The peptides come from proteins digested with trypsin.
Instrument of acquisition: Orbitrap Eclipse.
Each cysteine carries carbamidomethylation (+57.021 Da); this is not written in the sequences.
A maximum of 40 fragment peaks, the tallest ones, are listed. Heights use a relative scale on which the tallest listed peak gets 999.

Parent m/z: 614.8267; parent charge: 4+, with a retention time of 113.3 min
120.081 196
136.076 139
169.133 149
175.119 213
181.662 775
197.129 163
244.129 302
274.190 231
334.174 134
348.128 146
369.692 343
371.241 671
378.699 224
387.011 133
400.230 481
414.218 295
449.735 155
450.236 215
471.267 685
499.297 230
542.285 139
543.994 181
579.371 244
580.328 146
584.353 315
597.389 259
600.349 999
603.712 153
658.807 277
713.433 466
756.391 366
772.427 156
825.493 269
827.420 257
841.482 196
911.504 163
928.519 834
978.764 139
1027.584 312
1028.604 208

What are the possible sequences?
DGKPVTSAAAAMDTLVSQLTQPVR
Probability correct: 99%

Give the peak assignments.
  169.13 internal-PV-CO
  175.12 y1
  197.13 internal-PV
  274.19 y2
  334.17 b7-H2O^2
  369.69 b8-H2O^2
  371.24 y3
  378.70 b8^2
  414.22 b9^2
  449.74 b10^2
  499.30 y4
  600.35 y5
  658.81 b14^2
  713.43 y6
  756.39 b8
  827.42 b9
  841.48 y7
  911.50 y8-NH3
  928.52 y8
  1027.58 y9
Probable co-eluting peptide: TAALMAASAEVGALLAGAPR, 3+, precursor 614.34. Ions: b3 244.13, y4 400.23, y5 471.27, y6 584.35, y9 825.49